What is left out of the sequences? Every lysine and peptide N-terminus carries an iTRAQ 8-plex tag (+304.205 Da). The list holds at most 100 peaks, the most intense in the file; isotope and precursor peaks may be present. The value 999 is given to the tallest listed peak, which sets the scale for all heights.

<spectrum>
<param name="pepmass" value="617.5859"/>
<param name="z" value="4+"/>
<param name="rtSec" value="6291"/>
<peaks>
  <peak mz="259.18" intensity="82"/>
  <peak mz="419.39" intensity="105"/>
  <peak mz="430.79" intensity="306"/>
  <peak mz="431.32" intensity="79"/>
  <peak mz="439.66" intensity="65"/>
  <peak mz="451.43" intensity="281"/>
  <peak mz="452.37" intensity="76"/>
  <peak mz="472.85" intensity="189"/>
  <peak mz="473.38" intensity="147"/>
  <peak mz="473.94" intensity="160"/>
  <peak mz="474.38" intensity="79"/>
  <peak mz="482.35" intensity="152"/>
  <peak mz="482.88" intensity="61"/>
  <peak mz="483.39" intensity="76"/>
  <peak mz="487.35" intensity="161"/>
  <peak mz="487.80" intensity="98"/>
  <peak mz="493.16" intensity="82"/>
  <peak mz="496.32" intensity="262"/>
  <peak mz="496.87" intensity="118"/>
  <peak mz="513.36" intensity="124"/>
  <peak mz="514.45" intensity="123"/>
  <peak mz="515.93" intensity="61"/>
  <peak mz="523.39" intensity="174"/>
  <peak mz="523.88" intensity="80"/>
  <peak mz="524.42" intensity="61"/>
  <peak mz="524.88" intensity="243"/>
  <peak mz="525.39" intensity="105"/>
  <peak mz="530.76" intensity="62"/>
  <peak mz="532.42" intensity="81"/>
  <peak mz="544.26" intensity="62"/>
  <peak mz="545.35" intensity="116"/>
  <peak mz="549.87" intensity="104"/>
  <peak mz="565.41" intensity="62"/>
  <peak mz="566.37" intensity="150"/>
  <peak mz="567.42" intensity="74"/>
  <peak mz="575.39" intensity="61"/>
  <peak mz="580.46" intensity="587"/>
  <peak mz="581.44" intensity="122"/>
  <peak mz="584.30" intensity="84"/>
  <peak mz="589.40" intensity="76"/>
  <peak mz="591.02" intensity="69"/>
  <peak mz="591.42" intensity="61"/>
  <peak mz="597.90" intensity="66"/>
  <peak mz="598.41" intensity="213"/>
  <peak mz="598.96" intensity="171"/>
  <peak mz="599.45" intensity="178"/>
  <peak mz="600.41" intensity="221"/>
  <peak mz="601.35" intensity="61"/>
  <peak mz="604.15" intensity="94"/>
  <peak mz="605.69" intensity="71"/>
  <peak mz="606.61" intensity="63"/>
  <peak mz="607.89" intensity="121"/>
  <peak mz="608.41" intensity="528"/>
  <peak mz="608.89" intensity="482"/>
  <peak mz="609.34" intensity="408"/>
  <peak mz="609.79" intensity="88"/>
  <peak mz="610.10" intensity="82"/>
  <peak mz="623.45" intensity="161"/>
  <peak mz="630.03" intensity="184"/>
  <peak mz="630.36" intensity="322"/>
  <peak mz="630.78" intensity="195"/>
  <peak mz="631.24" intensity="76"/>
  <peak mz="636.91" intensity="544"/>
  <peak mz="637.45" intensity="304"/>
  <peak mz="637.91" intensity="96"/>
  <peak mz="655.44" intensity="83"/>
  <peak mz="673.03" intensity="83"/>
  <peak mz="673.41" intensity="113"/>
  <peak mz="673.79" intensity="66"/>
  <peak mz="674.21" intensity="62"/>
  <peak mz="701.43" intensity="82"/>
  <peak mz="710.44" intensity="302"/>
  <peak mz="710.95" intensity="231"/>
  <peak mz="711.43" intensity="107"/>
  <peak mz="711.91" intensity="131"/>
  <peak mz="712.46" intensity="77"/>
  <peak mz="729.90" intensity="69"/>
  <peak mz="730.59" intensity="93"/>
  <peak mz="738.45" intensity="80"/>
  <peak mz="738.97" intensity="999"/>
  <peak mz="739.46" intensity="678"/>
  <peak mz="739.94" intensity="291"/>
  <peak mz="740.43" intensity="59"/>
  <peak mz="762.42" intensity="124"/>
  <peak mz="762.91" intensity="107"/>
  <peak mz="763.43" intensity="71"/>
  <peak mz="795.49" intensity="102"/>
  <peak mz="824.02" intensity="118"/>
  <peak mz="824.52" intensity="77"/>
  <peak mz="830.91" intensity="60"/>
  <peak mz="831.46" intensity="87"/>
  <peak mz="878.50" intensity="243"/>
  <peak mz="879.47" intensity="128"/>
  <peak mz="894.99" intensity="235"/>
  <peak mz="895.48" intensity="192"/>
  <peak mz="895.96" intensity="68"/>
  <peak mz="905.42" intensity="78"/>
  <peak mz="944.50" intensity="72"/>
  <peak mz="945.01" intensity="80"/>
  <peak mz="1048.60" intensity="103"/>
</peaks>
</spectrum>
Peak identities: 738.97: y11(2+), 580.46: y2, 636.91: y9(2+), 608.41: y8(2+), 710.44: y10(2+), 451.43: y1, 878.50: b6, 894.99: b15(2+), 598.41: b9(2+), 623.45: b3, 566.37: b2, 879.47: b6 isotope, 762.42: b13(2+), 581.44: y2 isotope, 824.02: y13(2+), 419.39: b1, 1048.60: b8, 795.49: y12(2+), 655.44: b11(2+), 452.37: y1 isotope, 567.42: b2 isotope
Suggested sequence: NFGPTGIGFGGLTHQVEK
Probability: 0.99
Chemical formula: C98[13C]14H175N29[15N]2O31
Precursor error: -13.6 ppm
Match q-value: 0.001
From protein: Cysteine and glycine-rich protein 3 (Csrp3, P50463)
Protein positions: 175-192
Measured neutral mass: 2466.314 Da

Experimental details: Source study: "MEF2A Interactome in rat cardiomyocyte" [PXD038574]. The biological source of the sample is Rattus norvegicus. Affinity purification of Flag-tagged MEF2A from primary neonatal rat cardiomyocytes was used to define the MEF2A interactome. Experimental condition: strain: Sprague Dawley; material: primary neonatal cardiomyocytes; treatment: anti-Flag immunoprecipitation; medium: DMEM/F12 with 10% fetal bovine serum; mixed conditions: 3 Flag-MEF2A transfected and 3 non-transfected control IPs. The sample was digested using trypsin. The instrument was Orbitrap Fusion, and the fragmentation method was CID. Low-resolution MS/MS; allow 0.5 m/z on fragment masses.